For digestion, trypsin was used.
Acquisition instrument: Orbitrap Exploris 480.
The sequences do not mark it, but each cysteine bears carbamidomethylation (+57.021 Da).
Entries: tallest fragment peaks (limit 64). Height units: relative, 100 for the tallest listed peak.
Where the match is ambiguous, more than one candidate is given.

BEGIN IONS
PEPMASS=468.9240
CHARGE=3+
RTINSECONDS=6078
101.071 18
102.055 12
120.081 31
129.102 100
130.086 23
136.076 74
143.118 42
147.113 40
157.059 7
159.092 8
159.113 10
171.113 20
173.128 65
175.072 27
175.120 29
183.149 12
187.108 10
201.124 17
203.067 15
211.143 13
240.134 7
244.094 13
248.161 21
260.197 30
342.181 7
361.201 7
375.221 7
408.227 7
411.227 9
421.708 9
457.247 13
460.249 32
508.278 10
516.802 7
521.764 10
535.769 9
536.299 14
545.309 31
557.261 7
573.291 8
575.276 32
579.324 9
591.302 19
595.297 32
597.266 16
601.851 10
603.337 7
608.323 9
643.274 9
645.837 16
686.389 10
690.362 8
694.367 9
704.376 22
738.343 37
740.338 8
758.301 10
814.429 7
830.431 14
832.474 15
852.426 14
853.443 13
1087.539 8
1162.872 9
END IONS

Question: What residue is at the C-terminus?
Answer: It is lysine (K).

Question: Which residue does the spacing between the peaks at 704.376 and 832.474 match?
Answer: The peaks are 128.098 apart, matching lysine (K) with residue mass 128.095.

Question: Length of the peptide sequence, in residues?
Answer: Residues: 13.

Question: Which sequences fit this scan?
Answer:
1. DSIGSLKTDLDLK, probability 0.99

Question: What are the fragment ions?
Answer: 147.11: y1+; 260.20: y2+; 375.22: y3+; 603.34: y5+; 704.38: y6+; 832.47: y7+; 516.80: y9++; 545.31: y10++; 601.85: y11++; 203.07: b2+; 573.29: b6+; 129.10: y1-H2O+; 130.09: y1-NH3+; 408.23: y7-NH3++; 508.28: y9-NH3++; 536.30: y10-H2O++; 175.07: a2+

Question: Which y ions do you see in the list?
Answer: y1, y2, y3, y5, y6, y7, y9, y10 and y11.

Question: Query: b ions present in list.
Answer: b2 and b6.

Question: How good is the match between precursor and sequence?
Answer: The mass error is -0.4 ppm, as the calculated m/z is 468.9242.

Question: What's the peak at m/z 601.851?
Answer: At m/z 601.851: y11++, corresponding to the last 11 residues (IGSLKTDLDLK), charge 2+.